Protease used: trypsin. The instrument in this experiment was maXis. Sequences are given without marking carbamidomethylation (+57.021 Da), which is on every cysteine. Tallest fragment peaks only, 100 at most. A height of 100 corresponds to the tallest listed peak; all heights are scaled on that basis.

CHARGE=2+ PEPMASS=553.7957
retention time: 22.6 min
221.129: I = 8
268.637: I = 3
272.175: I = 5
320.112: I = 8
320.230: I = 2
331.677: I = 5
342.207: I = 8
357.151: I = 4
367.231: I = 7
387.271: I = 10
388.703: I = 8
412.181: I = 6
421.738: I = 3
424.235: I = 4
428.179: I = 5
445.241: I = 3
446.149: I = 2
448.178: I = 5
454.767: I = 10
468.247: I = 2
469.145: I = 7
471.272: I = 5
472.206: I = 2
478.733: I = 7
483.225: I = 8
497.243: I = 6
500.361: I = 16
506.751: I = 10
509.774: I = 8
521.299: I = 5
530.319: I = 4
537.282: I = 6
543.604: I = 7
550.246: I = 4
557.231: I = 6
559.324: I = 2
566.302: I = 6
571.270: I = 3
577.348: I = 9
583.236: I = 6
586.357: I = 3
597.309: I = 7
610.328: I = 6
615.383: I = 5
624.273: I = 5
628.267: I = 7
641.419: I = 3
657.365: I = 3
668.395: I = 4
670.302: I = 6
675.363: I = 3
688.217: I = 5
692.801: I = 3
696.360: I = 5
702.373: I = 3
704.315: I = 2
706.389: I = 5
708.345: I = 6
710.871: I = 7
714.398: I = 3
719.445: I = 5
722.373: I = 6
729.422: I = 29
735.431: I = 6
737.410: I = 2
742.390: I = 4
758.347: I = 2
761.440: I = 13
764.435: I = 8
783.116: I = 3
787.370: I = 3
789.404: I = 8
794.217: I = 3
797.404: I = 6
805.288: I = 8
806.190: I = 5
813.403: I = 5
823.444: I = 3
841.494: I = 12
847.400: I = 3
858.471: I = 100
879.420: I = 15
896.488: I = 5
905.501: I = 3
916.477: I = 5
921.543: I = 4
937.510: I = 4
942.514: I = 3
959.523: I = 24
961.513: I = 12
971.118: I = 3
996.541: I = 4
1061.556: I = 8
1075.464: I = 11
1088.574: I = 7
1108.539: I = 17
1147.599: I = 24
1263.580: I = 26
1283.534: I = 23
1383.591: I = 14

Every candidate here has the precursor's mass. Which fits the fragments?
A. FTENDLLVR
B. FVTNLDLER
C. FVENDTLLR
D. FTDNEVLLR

Select A (FTENDLLVR). Matches (b and y ions) = 6 for A, 1 for B, 1 for C and 3 for D.

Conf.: near certain, 99%
What each peak is:
| m/z | ion |
|---|---|
| 221.129 | a2 |
| 387.271 | y3 |
| 472.206 | ENDL internal |
| 500.361 | y4 |
| 615.383 | y5 |
| 729.422 | y6 |
| 858.471 | y7 |
| 959.523 | y8 |